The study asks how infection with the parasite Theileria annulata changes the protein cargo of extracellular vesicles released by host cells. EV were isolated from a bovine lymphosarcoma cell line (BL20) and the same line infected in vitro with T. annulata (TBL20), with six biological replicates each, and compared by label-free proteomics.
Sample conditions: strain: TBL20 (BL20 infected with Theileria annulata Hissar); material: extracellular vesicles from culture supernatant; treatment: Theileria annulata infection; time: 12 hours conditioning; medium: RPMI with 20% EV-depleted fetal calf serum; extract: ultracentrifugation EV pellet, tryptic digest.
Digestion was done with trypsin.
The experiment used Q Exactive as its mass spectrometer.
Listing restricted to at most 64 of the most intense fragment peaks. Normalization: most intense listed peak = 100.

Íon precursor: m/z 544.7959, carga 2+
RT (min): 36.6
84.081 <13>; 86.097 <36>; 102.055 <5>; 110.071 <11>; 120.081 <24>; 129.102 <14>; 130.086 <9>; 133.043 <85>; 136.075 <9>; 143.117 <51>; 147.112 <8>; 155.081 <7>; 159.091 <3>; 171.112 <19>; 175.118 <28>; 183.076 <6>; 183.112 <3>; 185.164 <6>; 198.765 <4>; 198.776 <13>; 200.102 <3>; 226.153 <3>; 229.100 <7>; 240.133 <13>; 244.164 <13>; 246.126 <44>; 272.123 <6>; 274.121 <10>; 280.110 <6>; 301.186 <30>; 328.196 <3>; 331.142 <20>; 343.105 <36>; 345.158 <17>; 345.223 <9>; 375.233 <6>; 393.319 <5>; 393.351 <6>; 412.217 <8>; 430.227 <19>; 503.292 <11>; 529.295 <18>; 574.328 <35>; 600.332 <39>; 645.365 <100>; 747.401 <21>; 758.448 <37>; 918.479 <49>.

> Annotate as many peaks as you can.
175.118 y1
375.233 y3
503.292 y4
574.328 y5
645.365 y6
758.448 y7
918.479 y8
171.112 b2
331.142 b3
143.117 a2
200.102 internal-AQ
246.126 internal-C[+57.0215]L-CO
274.121 internal-C[+57.0215]L
345.158 internal-C[+57.0215]LA
86.097 Imm-L/I
133.043 Imm-C(cam)

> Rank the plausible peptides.
AVC[+57.0215]LAAQSIR
Estimated probability: 0.99

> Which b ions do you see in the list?
b2 and b3.

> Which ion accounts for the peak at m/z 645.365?
What appears at m/z 645.365 is y6, namely the last 6 residues (AAQSIR), charge 1+.